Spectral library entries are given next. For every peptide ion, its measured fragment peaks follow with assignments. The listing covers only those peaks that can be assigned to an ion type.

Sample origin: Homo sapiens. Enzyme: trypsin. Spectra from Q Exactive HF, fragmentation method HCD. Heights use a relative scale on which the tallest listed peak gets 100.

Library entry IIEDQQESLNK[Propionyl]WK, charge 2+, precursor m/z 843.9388
129.103 11 y1-H2O
130.086 8 y1-NH3
147.113 6 y1
199.181 100 a2
227.176 44 b2
243.136 9 internal-IE
244.093 12 internal-DQ
333.193 26 y2
355.125 11 internal-EDQ-H2O
356.218 6 b3
358.162 6 internal-IED
373.138 11 internal-EDQ
471.246 8 b4
499.289 5 internal-SLNK[Propionyl]
517.315 16 y3
599.306 6 b5
631.355 40 y4
744.445 18 y5
831.478 47 y6
942.500 11 y7-H2O
960.523 31 y7
1071.550 21 y8-NH3
1088.570 22 y8
1199.603 17 y9-NH3
1314.630 7 y10-NH3
1331.662 25 y10
1442.680 7 y11-H2O
1443.687 8 y11-NH3
1460.696 28 y11
Certainty: good, 90%